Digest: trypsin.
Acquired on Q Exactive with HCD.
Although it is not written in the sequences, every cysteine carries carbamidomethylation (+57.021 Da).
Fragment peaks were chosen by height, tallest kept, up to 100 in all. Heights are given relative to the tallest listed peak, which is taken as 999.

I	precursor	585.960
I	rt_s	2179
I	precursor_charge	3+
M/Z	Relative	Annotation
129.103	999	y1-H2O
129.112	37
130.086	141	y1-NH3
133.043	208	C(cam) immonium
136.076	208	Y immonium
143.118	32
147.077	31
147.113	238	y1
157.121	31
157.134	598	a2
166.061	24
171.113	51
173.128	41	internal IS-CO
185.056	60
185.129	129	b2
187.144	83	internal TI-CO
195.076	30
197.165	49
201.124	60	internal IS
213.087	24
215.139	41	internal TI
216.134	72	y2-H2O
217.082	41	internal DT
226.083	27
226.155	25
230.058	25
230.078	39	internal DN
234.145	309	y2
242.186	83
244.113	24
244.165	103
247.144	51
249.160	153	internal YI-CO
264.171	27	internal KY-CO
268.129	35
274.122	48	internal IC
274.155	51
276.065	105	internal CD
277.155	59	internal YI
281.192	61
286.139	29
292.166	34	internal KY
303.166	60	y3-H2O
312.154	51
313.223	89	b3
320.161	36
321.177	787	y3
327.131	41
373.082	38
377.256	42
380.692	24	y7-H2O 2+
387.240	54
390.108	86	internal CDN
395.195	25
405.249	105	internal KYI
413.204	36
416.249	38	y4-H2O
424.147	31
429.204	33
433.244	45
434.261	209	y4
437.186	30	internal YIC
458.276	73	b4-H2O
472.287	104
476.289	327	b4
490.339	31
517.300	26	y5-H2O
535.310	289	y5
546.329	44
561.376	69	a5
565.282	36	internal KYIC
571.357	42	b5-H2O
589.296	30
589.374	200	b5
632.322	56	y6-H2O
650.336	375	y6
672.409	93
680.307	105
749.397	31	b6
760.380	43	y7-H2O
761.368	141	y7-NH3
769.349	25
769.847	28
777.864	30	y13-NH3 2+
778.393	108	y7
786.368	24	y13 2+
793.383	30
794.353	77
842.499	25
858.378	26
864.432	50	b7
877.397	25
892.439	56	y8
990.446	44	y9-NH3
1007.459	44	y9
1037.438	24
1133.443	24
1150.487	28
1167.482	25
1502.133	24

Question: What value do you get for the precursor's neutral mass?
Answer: 1754.858 Da, obtained as 3 × (m/z − 1.00728).

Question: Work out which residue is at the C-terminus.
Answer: K = lysine.

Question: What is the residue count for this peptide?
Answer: It has 15 residues.

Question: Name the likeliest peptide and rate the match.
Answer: LAKYICDNQDTISSK
Probability correct: 99%

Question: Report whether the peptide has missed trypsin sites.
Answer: Missed after K3; count 1.

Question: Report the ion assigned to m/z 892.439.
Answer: The ion at m/z 892.439 is y8, corresponding to the last 8 residues (NQDTISSK), charge 1+.